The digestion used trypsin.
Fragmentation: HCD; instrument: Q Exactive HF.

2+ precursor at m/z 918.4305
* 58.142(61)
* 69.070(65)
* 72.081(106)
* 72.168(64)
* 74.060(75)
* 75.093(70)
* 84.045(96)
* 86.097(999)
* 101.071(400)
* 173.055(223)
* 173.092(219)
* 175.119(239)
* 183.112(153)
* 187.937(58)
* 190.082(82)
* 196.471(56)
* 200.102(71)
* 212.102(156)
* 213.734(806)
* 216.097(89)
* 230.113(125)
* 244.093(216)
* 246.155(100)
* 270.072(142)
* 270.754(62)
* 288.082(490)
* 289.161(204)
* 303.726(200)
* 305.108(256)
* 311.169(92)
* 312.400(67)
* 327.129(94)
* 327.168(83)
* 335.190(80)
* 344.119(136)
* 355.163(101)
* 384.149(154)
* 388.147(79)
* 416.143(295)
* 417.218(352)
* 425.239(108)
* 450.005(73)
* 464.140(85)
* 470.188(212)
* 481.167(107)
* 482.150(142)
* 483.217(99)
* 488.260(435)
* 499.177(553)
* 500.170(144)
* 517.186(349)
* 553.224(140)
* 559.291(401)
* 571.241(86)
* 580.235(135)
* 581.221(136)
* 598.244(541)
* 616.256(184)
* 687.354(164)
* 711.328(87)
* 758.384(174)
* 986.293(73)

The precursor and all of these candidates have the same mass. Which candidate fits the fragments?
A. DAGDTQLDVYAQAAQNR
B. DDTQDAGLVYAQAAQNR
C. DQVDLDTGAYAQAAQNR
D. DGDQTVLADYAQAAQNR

D, DGDQTVLADYAQAAQNR.

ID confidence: firm
Marked peaks: 86.097 (imm. L/I), 499.177 (b5-H2O), 598.244 (b6-H2O), 288.082 (b3), 488.260 (y4), 559.291 (y5), 101.071 (imm. Q), 417.218 (y3), 517.186 (b5), 416.143 (b4), 175.119 (y1), 173.055 (b2), 244.093 (int(DQ)), 289.161 (y2), 616.256 (b6), 758.384 (y7), 687.354 (y6), 212.102 (int(QT-H2O)), 500.170 (b5-NH3), 270.072 (b3-H2O), 230.113 (int(QT)), 72.081 (imm. V), 84.045 (imm. Q-NH3), 216.097 (int(DQ-CO)), 711.328 (b7-H2O), 388.147 (a4), 74.060 (imm. T), 200.102 (int(AQ))